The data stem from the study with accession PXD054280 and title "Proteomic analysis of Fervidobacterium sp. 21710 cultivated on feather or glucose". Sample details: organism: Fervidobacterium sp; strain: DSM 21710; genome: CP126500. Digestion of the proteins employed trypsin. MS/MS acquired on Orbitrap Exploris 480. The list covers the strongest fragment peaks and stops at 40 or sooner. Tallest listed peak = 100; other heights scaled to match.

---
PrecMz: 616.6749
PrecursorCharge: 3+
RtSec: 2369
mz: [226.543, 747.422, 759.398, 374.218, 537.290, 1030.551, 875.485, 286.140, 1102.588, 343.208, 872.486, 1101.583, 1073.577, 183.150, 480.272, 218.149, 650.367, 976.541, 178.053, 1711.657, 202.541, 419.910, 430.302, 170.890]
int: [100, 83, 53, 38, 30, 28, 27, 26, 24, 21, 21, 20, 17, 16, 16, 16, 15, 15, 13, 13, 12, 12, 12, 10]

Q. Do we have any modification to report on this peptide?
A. Nope.

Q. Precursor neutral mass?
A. 1847.003 Da, the result of (m/z minus 1.00728) times 3.

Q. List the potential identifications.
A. SSIRDTVITGAPLGHPAR
Probability correct: 0.99

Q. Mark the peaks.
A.
343.21 y3
374.22 y7++
480.27 y4
537.29 y5
650.37 y6
747.42 y7
759.40 b7
872.49 b8
875.49 y9
976.54 y10
1030.55 b10
1101.58 b11
1102.59 b11 isotope

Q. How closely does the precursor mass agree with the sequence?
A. Against the calculated m/z of 616.6744, the error is +0.8 ppm.

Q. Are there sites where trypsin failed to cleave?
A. 1 altogether: after R4.